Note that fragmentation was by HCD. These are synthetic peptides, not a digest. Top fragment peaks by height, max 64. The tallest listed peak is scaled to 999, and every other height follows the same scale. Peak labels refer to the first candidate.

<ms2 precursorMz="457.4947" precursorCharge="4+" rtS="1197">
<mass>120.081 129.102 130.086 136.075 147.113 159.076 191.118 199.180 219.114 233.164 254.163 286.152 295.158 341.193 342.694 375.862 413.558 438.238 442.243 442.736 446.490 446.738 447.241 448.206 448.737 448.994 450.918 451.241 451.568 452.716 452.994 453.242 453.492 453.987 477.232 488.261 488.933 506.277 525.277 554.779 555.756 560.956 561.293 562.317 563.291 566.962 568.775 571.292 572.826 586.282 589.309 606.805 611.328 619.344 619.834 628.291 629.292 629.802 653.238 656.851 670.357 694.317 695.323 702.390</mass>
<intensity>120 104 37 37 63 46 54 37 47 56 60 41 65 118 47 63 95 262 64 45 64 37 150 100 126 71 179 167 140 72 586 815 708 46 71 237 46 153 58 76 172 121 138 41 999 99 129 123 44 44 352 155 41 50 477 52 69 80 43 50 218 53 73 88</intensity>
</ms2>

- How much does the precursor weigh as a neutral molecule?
  From (m/z − 1.00728) × 4 we get 1825.950 Da.

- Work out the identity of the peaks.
  y9++ (563.291), precursor-NH3++++ (453.242), precursor-NH3++++ 13C (453.492), precursor-H2O++++ (452.994), y10++ (619.834), b5+ (589.309), b4+ (488.261), y11++ (670.357), b11+++ (450.918), y11+++ (447.241), b14+++ 13C (561.293), b14+++ (560.956), imm F (120.081), b3+ (341.193), y1-H2O+ (129.102), y10+++ (413.558), b6+ (702.390), y9-NH3++ (554.779), y4+ (477.232), b5++ (295.158), y7++ (442.243), y9+++ (375.862), y1+ (147.113), b2+ (254.163), y13+++ (525.277), b6-H2O++ (342.694), b12+++ (488.933), b5-H2O++ (286.152), y1-NH3+ (130.086)

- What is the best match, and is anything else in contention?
  RPSFTLNQRIHNSEK, 99%

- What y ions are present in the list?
  y1, y4, y7, y9, y10, y11 and y13.